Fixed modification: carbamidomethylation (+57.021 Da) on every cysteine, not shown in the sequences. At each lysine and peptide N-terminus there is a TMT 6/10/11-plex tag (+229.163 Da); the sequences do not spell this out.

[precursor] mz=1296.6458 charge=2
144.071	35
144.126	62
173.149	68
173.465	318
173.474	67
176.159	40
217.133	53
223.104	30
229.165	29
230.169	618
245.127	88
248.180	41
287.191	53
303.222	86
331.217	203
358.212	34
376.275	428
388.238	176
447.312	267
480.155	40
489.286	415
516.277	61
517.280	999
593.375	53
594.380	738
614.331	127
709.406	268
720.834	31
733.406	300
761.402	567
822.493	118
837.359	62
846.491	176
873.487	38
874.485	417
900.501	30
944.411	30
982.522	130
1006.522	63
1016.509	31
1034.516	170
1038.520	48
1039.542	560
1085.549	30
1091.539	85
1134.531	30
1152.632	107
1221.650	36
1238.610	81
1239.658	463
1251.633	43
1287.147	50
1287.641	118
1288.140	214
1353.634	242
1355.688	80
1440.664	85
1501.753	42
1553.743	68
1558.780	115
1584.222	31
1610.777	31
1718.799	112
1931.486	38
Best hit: TGEPFICGFDSIGCIDFAK, probability 0.99
Modified residues: only the fixed ones
Elemental formula: C111[13C]8H180N24[15N]2O34S2
Calculated monoisotopic mass: 2591.2806 Da
Source protein: Proteasome subunit beta (CTHT_0054190, G0SBN3)
Residues: 117-135
Protein's organism: Chaetomium thermophilum
Fragment assignments: 376.275 y1 | 447.312 y2 | 594.380 y3 | 709.406 y4 | 822.493 y5 | 982.522 y6 | 1039.542 y7 | 1152.632 y8 | 1239.658 y9 | 1501.753 y11 | 1558.780 y12 | 1718.799 y13 | 331.217 b1 | 388.238 b2 | 517.280 b3 | 614.331 b4 | 761.402 b5 | 874.485 b6 | 1034.516 b7 | 1091.539 b8 | 1238.610 b9 | 1353.634 b10 | 1440.664 b11 | 1553.743 b12 | 1610.777 b13 | 1221.650 y9-H2O | 1016.509 b7-H2O | 303.222 a1 | 489.286 a3 | 733.406 a5 | 846.491 a6 | 1006.522 a7 | 1287.641 prec-H2O++ | 1288.140 prec-NH3++ | 217.133 int PF-CO | 245.127 int PF | 358.212 int PFI | 480.155 int CGFD | 230.169 whole tag

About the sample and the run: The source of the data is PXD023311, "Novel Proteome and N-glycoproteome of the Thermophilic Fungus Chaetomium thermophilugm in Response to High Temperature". The sample under study is from Thermochaetoides thermophila. Recorded for this sample: strain: CGMCC 3.17990; material: mycelium; medium: CCM medium; time: 3 days growth; temperature: 30, 50 and 55 °C mixed in one TMT set; fraction: 6. Protease used: trypsin. These are HCD spectra acquired on Q Exactive Plus.